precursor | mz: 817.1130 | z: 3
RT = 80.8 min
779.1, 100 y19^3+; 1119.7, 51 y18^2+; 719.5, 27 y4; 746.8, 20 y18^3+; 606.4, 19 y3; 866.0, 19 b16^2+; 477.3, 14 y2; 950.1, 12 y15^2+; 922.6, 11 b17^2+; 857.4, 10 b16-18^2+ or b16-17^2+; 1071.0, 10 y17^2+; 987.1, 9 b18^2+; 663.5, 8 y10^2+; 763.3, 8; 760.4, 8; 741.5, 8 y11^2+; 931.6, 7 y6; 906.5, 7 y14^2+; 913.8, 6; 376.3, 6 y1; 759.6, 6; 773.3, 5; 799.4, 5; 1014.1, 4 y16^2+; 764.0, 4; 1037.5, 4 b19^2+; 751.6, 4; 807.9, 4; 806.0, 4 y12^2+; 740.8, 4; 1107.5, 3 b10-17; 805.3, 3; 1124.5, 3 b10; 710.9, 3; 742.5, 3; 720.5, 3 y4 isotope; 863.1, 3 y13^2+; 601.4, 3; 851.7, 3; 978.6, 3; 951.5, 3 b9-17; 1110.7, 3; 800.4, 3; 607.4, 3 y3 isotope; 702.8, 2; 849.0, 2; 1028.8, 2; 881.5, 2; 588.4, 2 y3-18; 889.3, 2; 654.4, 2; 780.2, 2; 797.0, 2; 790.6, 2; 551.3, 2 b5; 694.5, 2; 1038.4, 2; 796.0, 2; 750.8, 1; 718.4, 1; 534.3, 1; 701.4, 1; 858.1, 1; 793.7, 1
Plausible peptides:
* NPPNQSSNERPPSLLVIETK[+229.1629] (prob. 0.99)
Calculated mass: 2448.3175 Da
Precursor mass error: -0.2 ppm
Explained intensity: 77%
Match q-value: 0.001
Protein: U2 snRNP-associated SURP motif-containing protein (U2SURP, O15042)
Protein's organism: Homo sapiens
Residues whose order the peaks leave open: P11-L14, L15-V16

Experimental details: The sample was obtained from Homo sapiens. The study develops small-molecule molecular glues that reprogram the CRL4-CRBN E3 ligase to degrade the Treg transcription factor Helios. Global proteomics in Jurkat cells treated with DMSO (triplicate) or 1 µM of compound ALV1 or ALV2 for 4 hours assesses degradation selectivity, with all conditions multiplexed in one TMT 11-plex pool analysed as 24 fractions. Conditions of this sample: run type: fraction series; strain: Jurkat; material: cells; health: T-cell acute lymphoblastic leukemia cell line; time: 4 hours; tmt channels: vehicle (DMSO) x3, ALV1 1 µM, ALV2 1 µM; fraction: 6. Enzymatic digestion was performed using trypsin. Measured on Orbitrap Fusion Lumos (CID). Fragment m/z values are accurate only to about 0.5.